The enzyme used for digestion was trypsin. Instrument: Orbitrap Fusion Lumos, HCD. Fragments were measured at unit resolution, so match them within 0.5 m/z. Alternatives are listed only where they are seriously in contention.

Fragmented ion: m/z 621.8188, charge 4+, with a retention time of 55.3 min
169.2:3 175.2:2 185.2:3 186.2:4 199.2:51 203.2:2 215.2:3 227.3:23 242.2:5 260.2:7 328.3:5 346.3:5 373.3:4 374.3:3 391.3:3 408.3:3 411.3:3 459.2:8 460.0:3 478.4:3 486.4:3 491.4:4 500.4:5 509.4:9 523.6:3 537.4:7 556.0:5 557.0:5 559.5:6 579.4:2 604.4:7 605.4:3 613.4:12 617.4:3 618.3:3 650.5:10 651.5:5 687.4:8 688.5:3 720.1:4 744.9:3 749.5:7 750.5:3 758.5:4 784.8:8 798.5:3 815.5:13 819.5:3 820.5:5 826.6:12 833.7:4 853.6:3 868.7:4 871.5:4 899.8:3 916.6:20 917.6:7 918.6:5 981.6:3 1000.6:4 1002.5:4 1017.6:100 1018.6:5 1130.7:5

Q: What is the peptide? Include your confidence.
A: {"KIEDMAMMTHLHEPAVLYNLK": 0.99}

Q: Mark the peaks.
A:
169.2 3 none
175.2 2 none
185.2 3 none
186.2 4 b3++
199.2 51 none
203.2 2 none
215.2 3 none
227.3 23 none
242.2 5 none
260.2 7 y2
328.3 5 none
346.3 5 none
373.3 4 none
374.3 3 none
391.3 3 none
408.3 3 none
411.3 3 none
459.2 8 none
460.0 3 none
478.4 3 none
486.4 3 b4
491.4 4 none
500.4 5 none
509.4 9 none
523.6 3 none
537.4 7 y4
556.0 5 none
557.0 5 none
559.5 6 none
579.4 2 none
604.4 7 none
605.4 3 none
613.4 12 none
617.4 3 b5
618.3 3 none
650.5 10 y5
651.5 5 none
687.4 8 none
688.5 3 none
720.1 4 none
744.9 3 none
749.5 7 y6
750.5 3 y6 13C
758.5 4 none
784.8 8 none
798.5 3 none
815.5 13 none
819.5 3 b7
820.5 5 y7
826.6 12 none
833.7 4 y14++
853.6 3 none
868.7 4 none
871.5 4 none
899.8 3 none
916.6 20 none
917.6 7 none
918.6 5 none
981.6 3 none
1000.6 4 none
1002.5 4 none
1017.6 100 none
1018.6 5 none
1130.7 5 none

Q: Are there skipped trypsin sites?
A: It contains 1, located after K1.

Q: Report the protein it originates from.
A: Myosin-2 (MYH2, Q9UKX2), residues 87 to 107 (other genes whose proteins hold it: 3).

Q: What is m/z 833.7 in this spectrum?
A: For m/z 833.7, the assignment is y14++: the last 14 residues (MTHLHEPAVLYNLK), charge 2+.

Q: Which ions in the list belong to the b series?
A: b3, b4, b5 and b7.